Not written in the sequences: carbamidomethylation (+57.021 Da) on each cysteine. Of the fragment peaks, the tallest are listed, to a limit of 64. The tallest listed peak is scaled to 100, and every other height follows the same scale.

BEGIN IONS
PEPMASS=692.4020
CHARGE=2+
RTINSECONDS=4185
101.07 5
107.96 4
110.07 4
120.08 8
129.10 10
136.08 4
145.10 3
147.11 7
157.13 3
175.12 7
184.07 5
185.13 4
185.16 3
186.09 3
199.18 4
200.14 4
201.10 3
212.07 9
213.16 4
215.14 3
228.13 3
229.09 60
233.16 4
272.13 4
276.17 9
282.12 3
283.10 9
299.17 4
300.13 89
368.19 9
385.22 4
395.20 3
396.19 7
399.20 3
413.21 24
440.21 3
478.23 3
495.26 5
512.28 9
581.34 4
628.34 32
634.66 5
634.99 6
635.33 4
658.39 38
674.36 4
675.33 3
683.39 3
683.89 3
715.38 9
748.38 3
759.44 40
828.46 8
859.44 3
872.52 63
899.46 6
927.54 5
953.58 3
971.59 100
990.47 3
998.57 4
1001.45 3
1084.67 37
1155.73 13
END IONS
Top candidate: NNAIVLTPSVTVR
Confidence: secure
Calculated mass: 1382.7882 Da
Intensity explained: 72%
Cleavages seen: 7 of 12
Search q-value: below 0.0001
Neutral mass: 1382.789 Da
Labelled peaks: int. AI-CO = 157.13, y1 = 175.12, int. AI = 185.13, int. IV-CO = 185.16, int. NA = 186.09, a2 = 201.10, b2-NH3 = 212.07, int. IV = 213.16, int. LT = 215.14, b2 = 229.09, a3 = 272.13, b3-H2O = 282.12, b3-NH3 = 283.10, int. NAI = 299.17, b3 = 300.13, a4 = 385.22, b4-NH3 = 396.19, b4 = 413.21, b5-NH3 = 495.26, b5 = 512.28, y6 = 658.39, prec-H2O++ = 683.39, prec-NH3++ = 683.89, y7 = 759.44, y8 = 872.52, y9-H2O = 953.58, y9 = 971.59, y10 = 1084.67

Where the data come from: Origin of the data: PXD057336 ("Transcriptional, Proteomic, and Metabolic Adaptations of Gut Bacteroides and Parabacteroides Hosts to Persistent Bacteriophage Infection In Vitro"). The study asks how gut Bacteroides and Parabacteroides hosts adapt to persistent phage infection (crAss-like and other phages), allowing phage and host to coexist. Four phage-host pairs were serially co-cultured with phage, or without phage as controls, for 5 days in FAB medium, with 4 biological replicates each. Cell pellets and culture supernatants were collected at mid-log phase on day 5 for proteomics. Proteins were digested with trypsin. How were the spectra acquired? On Orbitrap Exploris 480, using HCD.